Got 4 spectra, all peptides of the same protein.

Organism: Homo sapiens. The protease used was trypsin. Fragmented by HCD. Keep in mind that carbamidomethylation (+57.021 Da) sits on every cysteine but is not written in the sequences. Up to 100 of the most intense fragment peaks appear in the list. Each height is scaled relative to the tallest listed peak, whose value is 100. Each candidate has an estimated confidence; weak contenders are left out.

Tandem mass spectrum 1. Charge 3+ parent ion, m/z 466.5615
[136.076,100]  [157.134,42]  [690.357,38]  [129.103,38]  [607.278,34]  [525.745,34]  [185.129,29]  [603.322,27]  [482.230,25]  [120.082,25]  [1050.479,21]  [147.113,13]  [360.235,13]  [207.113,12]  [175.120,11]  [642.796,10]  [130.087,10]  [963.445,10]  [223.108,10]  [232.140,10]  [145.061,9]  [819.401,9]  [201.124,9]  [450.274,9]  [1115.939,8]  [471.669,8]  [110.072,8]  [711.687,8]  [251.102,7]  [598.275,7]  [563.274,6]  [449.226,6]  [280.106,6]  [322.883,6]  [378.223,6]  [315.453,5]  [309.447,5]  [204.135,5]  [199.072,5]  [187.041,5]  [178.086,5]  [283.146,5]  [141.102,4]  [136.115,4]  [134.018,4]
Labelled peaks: 147.113 y1 +K; 360.235 y3 +GR; 603.322 y6 +GAD; 690.357 y7 +S; 819.401 y8 +E; 963.445 y10 +GS; 482.230 y10^2; 1050.479 y11 +S; 525.745 y11^2; 607.278 y12^2 +Y; 642.796 y13^2 +A; 185.129 b2 +LA; 129.103 y1-18; 130.087 y1-17; 598.275 y12-18^2; 157.134 a2; 145.061 int(SG); 223.108 int(YS-28); 251.102 int(YS); 136.076 imm Y
Match: LAYSGSESGADGRK (99%)

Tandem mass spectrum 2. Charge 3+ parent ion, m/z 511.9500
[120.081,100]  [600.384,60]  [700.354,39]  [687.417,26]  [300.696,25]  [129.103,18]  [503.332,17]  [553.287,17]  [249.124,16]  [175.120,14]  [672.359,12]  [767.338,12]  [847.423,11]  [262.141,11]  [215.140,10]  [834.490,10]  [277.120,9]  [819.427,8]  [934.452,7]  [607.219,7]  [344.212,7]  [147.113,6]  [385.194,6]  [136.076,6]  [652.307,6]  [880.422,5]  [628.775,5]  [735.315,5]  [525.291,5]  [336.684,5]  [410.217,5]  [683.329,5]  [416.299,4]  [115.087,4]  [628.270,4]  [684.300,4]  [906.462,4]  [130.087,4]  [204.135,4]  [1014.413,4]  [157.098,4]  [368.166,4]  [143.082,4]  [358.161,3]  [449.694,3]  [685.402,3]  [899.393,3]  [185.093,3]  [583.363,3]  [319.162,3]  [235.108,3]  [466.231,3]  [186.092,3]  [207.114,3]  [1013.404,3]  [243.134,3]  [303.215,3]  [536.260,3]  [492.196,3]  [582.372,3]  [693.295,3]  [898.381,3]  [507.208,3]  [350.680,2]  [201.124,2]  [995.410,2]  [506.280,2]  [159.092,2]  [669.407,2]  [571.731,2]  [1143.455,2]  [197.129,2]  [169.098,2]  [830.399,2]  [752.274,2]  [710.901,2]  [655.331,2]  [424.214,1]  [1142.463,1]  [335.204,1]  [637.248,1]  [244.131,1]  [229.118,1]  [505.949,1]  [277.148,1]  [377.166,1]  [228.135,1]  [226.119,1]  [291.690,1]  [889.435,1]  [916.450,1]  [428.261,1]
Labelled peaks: 175.120 y1 +R; 303.215 y2 +K; 416.299 y3 +L; 503.332 y4 +S; 600.384 y5 +P; 300.696 y5^2; 687.417 y6 +S; 344.212 y6^2; 834.490 y7 +F; 385.194 b3 +NNR; 553.287 b5 +PA; 277.148 b5^2; 700.354 b6 +F; 350.680 b6^2; 847.423 b7 +F; 424.214 b7^2; 934.452 b8 +S; 582.372 y5-18; 583.363 y5-17; 291.690 y5-18^2; 669.407 y6-18; 335.204 y6-18^2; 368.166 b3-17; 536.260 b5-17; 683.329 b6-17; 830.399 b7-17; 916.450 b8-18; 525.291 a5; 672.359 a6; 819.427 a7; 906.462 a8; 505.949 p-18^3; 157.098 int(SP-28); 169.098 int(PA); 185.093 int(SP); 201.124 int(SL); 207.114 int(FS-28); 235.108 int(FS); 120.081 imm F
Match: NNRPAFFSPSLKR (99%)

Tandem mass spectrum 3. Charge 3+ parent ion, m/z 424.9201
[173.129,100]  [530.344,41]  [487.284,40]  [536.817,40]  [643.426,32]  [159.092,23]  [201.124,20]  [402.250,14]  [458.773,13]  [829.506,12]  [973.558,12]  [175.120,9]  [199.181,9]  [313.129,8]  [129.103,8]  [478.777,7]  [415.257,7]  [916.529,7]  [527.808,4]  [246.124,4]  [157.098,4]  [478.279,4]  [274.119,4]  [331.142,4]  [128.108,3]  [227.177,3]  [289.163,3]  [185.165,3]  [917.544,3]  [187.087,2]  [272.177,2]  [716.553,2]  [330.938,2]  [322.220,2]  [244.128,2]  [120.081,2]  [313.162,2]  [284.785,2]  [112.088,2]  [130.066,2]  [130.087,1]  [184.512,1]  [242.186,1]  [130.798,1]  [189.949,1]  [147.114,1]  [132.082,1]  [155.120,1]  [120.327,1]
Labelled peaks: 175.120 y1 +R; 289.163 y2 +N; 402.250 y3 +L; 530.344 y4 +K; 643.426 y5 +L; 322.220 y5^2; 829.506 y6 +W; 415.257 y6^2; 458.773 y7^2 +S; 973.558 y8 +G; 487.284 y8^2; 536.817 y9^2 +V; 201.124 b2 +SL; 478.279 y8-18^2; 527.808 y9-18^2; 173.129 a2; 129.103 int(VG-28); 157.098 int(VG); 242.186 int(LK); 244.128 int(VGS); 246.124 int(SW-28); 274.119 int(SW); 313.129 int(GSW-18); 331.142 int(GSW); 112.088 imm R-17; 159.092 imm W
Match: SLVGSWLKLNR (99%)

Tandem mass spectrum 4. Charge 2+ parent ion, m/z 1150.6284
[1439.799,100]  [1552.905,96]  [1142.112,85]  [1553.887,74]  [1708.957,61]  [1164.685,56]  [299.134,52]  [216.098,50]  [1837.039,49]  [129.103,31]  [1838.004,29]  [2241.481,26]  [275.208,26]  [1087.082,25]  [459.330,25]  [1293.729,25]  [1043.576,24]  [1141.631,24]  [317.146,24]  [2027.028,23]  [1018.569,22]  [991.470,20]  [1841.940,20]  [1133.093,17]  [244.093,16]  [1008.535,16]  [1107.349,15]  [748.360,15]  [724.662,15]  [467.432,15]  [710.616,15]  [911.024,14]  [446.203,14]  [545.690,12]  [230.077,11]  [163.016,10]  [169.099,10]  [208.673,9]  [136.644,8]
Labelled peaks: 275.208 y2 +KK; 459.330 y4 +AL; 1164.685 y10; 1439.799 y12 +FQ; 1552.905 y13 +I; 1708.957 y15 +GV; 1837.039 y16 +Q; 216.098 b2 +TN; 317.146 b3 +T; 748.360 b7; 1008.535 b9 +IF; 1841.940 b16; 129.103 y1-18; 299.134 b3-18; 446.203 b4-18; 991.470 b9-17; 1141.631 p-18^2; 1142.112 p-17^2
Match: TNTFQGVIFQGSIRYEALKK (99%)

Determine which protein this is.
Uncharacterized protein KIAA0930 (KIAA0930, Q6ICG6).

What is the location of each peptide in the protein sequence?
LAYSGSESGADGRK (59-72), TNTFQGVIFQGSIRYEALKK (195-214), NNRPAFFSPSLKR (297-309), SLVGSWLKLNR (358-368).

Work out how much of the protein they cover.
They account for 58 of the protein's 404 residues (14%).